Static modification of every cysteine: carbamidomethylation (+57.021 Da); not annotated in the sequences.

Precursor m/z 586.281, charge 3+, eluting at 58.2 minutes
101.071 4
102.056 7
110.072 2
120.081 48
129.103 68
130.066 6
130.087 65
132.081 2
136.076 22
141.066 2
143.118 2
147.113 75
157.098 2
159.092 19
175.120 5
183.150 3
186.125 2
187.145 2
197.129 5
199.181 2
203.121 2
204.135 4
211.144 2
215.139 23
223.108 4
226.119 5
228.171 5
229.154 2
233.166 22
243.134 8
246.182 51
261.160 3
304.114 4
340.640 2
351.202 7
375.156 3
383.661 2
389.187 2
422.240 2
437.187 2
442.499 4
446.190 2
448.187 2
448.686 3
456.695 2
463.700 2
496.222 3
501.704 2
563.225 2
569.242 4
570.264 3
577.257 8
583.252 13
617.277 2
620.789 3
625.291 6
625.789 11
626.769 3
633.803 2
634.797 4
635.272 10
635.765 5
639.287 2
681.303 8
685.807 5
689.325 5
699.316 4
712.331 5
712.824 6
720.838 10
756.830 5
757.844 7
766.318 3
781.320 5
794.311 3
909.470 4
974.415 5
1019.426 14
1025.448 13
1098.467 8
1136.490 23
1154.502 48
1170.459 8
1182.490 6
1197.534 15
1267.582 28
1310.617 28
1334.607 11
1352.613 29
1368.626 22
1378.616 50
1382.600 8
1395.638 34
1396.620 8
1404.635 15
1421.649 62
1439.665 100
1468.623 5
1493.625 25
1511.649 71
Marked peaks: none made
Peptide matches: unassigned
Observed mass: 1755.821 Da

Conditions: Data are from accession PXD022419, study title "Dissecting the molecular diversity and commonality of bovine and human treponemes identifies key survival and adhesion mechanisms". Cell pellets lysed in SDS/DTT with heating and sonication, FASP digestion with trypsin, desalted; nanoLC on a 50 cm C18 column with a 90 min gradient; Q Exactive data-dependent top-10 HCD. Recorded for this sample: material: cell pellet. Proteins were digested with trypsin. Instrument for these spectra: Q Exactive.